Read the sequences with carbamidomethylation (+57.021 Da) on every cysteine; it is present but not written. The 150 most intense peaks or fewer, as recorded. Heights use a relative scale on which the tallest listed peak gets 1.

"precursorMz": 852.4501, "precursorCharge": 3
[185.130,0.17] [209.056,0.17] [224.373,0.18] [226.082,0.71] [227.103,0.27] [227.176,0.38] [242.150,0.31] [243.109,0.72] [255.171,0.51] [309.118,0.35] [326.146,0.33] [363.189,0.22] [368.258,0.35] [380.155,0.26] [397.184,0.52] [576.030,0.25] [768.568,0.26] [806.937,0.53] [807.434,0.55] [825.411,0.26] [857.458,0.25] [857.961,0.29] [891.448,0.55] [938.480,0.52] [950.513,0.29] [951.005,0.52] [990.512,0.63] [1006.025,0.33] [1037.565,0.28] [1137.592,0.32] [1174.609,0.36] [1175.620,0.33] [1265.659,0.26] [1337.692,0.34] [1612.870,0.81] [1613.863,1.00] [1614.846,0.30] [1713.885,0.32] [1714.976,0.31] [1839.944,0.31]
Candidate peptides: {"NQTALQSVTPEIVHVLAEVYSEK": "good, 90%"}
Formula: C113H183N29O38; Error: +0.2 ppm; Organism: Gibberella zeae; Neutral mass: 2554.328 Da; Order not fixed by the main ion series: N1-Q2, T3-Q6, S7-V8, P10-V13, A17-Y20, S21-K23
Assigned peaks:
y3 +SEK 363.189
y7 825.411
y8 +L 938.480
y9 +V 1037.565
y10 +H 1174.609
y14 1612.870
y14 2+ 806.937
y15 +T 1713.885
y15 2+ 857.458
y17 2+ +SV 950.513
b2 +NQ 243.109
y18-NH3 2+ 1006.025
b2-NH3 226.082
b3-H2O 326.146
b4-H2O 397.184
b12-NH3 1265.659
int(AL) 185.130
int(PE) 227.103
int(LQ) 242.150
y14 2+ M+1 807.434
y15 2+ M+1 857.961
y10 M+1 1175.620
y14 M+1 1613.863

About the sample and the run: The sample material stems from Fusarium graminearum. The sample: extract: stress granule-enriched fraction. Digestion protease: trypsin. MS used: Q Exactive.